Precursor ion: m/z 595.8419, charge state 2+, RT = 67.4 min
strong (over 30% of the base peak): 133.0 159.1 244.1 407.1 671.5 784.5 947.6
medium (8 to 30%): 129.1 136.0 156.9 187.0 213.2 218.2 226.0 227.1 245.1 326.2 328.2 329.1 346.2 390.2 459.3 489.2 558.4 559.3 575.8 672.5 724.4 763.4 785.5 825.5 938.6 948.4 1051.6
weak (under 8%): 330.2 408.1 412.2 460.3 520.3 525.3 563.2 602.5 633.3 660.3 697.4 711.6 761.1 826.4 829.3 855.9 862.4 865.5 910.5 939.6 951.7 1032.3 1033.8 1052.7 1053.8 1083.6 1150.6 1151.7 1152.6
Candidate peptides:
  DQYLLVIQAK	almost certain
Modifications: none | Chemical formula: C55H91N13O16 | Calculated monoisotopic mass: 1189.6707 Da | Mass error: -1.2 ppm | Bond coverage: 7 of 9 | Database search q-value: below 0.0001 | Protein: Cadherin-7 (Cdh7, Q8BM92) | Location: 224-233 | Taxon: Mus musculus | Stretches of unproven order: D1-Q2, A9-K10
Ion assignments: 129.1 [y1-H2O], 136.0 [imm. Y], 218.2 [y2], 226.0 [b2-H2O], 227.1 [b2-NH3], 244.1 [b2], 328.2 [y3-H2O], 329.1 [y3-NH3], 346.2 [y3], 390.2 [b3-NH3], 407.1 [b3], 408.1 [b3 13C], 459.3 [y4], 460.3 [y4 13C], 520.3 [b4], 558.4 [y5], 559.3 [y5 13C], 633.3 [b5], 671.5 [y6], 672.5 [y6 13C], 784.5 [y7], 785.5 [y7 13C], 947.6 [y8], 948.4 [y8 13C]

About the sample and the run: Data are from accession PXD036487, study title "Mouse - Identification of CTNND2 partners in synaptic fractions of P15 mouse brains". The sample was sourced from Mus musculus. The study seeks binding partners of the synaptic protein CTNND2 (delta-catenin) in developing synapses. Synaptic membrane fractions from postnatal day 15 mouse brains were immunoprecipitated with an anti-CTNND2 antibody or control rabbit IgG, and the bound proteins were identified by LC-MS/MS. Digested with trypsin. The fragmentation method was HCD, and the measurements were made on Orbitrap Fusion. Expect fragment mass errors of up to 0.5 m/z.